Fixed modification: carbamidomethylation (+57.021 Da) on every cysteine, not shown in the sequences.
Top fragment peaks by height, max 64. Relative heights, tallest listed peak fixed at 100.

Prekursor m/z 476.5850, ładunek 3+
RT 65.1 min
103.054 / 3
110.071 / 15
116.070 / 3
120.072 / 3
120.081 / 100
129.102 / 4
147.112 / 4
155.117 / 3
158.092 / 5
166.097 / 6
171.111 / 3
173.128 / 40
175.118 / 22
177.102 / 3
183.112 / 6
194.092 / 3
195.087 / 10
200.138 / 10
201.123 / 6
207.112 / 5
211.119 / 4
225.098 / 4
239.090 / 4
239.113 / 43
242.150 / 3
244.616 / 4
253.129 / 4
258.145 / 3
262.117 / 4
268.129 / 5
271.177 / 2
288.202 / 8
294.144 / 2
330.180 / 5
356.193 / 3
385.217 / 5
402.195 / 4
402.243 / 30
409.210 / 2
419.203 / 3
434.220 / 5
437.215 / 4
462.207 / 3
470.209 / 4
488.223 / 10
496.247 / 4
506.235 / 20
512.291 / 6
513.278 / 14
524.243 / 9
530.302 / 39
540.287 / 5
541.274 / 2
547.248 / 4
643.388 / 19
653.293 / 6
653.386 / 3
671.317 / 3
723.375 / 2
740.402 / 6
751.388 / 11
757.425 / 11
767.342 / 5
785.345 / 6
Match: HTPTSFNIQNIR, probability 99%
Modifications: none
Matched intensity: 67%
Precursor neutral mass: 1426.733 Da
Residues whose order the peaks leave open: H1-T2, P3-T4
Fragment annotation: 120.081 immonium F | 239.113 b2 | 530.302 y4 | 402.243 y3 | 175.118 y1 | 506.235 b5-H2O | 643.388 y5 | 110.071 immonium H | 513.278 y4-NH3 | 757.425 y6 | 524.243 b5 | 288.202 y2 | 653.293 b6-H2O | 785.345 b7 | 512.291 y4-H2O | 740.402 y6-NH3 | 158.092 y1-NH3 | 767.342 b7-H2O | 385.217 y3-NH3 | 211.119 a2 | 437.215 b4 | 496.247 a5 | 262.117 int FN | 547.248 int PTSFN | 242.150 int IQ | 419.203 b4-H2O | 356.193 int NIQ | 671.317 b6 | 271.177 y2-NH3

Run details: Species sampled: Saccharomycopsis capsularis. Peptides were generated by digestion with trypsin. The instrument in this experiment was Q Exactive; ions were fragmented by HCD.